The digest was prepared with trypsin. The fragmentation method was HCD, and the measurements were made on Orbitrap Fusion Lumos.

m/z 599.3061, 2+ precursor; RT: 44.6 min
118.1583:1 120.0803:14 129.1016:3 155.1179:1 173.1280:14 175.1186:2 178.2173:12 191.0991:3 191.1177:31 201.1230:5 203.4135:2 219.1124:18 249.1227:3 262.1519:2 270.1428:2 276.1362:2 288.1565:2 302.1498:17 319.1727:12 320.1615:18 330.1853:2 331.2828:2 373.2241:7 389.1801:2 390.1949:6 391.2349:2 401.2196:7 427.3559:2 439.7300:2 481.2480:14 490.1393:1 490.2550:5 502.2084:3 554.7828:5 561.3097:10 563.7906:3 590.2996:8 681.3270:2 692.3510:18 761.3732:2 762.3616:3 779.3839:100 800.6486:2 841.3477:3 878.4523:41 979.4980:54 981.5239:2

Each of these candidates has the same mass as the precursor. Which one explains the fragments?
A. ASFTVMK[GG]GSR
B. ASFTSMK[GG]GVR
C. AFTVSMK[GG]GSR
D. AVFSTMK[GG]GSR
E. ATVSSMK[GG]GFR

C

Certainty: 99%
Explained peaks: y6 at 779.3839; y8 at 979.4980; y7 at 878.4523; a2 at 191.1177; y5 at 692.3510; b3 at 320.1615; b2 at 219.1124; b3-H2O at 302.1498; internal-TV-CO at 173.1280; imm. F at 120.0803; y8-H2O++ at 481.2480; y3 at 319.1727; y4 at 561.3097; precursor-H2O++ at 590.2996; b4-H2O at 401.2196; y6++ at 390.1949; y8++ at 490.2550; internal-TV at 201.1230; y9-H2O++ at 554.7828; y9++ at 563.7906; internal-FT at 249.1227; y6-NH3 at 762.3616; y7++ at 439.7300; y1 at 175.1186; internal-TVS-H2O at 270.1428; y6-H2O at 761.3732; y2 at 262.1519; internal-TVS at 288.1565